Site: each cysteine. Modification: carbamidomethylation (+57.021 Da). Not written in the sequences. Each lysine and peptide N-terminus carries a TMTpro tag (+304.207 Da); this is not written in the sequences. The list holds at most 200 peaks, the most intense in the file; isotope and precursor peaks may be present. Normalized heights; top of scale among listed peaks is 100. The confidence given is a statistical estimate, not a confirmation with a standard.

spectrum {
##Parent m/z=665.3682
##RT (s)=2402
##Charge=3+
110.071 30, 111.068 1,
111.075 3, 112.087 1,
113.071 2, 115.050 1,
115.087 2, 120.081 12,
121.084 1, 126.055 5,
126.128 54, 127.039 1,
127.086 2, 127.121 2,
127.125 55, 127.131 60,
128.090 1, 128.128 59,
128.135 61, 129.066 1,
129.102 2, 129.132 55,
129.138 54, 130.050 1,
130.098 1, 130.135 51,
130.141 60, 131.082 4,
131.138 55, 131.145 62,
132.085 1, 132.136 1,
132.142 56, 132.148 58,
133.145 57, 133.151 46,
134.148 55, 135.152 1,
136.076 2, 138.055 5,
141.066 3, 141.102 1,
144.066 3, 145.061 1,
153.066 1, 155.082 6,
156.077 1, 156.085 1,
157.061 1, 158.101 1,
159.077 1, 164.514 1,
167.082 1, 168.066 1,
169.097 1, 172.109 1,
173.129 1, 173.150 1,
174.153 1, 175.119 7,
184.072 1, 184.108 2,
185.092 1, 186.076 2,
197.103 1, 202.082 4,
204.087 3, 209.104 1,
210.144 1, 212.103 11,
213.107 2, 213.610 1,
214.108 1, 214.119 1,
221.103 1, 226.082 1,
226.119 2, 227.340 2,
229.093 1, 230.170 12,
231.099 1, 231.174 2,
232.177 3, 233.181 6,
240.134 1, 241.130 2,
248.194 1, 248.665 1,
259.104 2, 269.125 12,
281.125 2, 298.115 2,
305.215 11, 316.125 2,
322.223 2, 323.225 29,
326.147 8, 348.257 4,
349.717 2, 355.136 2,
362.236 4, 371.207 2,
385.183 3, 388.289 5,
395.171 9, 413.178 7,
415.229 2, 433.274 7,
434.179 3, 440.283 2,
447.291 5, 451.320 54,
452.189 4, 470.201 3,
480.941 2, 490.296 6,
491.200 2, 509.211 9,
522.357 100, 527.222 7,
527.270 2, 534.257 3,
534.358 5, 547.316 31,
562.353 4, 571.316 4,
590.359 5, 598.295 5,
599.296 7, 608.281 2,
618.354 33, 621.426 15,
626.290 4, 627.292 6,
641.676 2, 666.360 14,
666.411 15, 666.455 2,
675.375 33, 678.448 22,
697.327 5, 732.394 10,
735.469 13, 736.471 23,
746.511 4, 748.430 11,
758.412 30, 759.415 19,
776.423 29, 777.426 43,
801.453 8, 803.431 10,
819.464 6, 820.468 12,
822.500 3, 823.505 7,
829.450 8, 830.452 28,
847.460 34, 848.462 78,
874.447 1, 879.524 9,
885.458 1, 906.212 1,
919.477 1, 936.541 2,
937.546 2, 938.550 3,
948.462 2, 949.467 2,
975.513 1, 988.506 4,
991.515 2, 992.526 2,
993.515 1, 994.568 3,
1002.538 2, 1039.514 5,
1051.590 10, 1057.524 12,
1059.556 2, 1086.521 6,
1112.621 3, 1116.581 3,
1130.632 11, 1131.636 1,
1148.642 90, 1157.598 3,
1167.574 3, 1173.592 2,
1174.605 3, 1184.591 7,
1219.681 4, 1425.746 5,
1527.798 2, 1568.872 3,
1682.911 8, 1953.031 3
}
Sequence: GAGGAGTAPGGGGSGGVAK
How sure: confident, 99%
Modifications: only the fixed ones; Elemental formula: C71[13C]14H142N22[15N]4O28; Monoisotopic mass: 1993.0838 Da; Mass error: -0.5 ppm; Bond coverage: 16 of 18; Source protein: Src homology 2 domain containing F (Shf, F1M4K0); Position in protein: 31-49; Precursor neutral mass: 1993.083 Da; Order not fixed by the main ion series: P9-G11
What each peak is:
126.13,tag reporter
127.12,tag reporter
127.13,tag reporter
127.13,tag reporter
128.13,tag reporter
128.14,tag reporter
129.13,tag reporter
129.14,tag reporter
130.14,tag reporter
130.14,tag reporter
131.14,tag reporter
131.15,tag reporter
132.14,tag reporter
132.14,tag reporter
132.15,tag reporter
133.15,tag reporter
133.15,tag reporter
134.15,tag reporter
135.15,tag reporter
184.07,GGS-H2O internal
202.08,GGS internal
212.10,PGG internal
213.11,PGG internal isotope
214.11,PGG internal 2nd isotope
214.12,GGV internal
226.12,APG internal
229.09,GGGG internal
259.10,GGGS internal
269.13,PGGG internal
305.22,intact tag
326.15,PGGGG internal
362.24,b(1)
413.18,PGGGGS internal
433.27,b(2)
451.32,y(1)
490.30,b(3)
522.36,y(2)
547.32,b(4)
590.36,a(5)
618.35,b(5)
621.43,y(3)
675.38,b(6)
678.45,y(4)
735.47,y(5)
748.43,a(7)
758.41,b(7)-H2O
759.42,b(7)-H2O isotope
776.42,b(7)
819.46,a(8)
822.50,y(6)
829.45,b(8)-H2O
847.46,b(8)
879.52,y(7)
936.54,y(8)

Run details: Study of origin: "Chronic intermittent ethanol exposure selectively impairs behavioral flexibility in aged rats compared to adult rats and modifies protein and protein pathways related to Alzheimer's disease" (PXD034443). The sample material stems from Rattus norvegicus. Sample conditions: material: hippocampus; time: young adult (8 weeks old at start); tmt mix: ethanol gavage and water gavage rats; fraction: 2. Enzyme used for proteolysis: trypsin. Analysis was carried out on Q Exactive HF.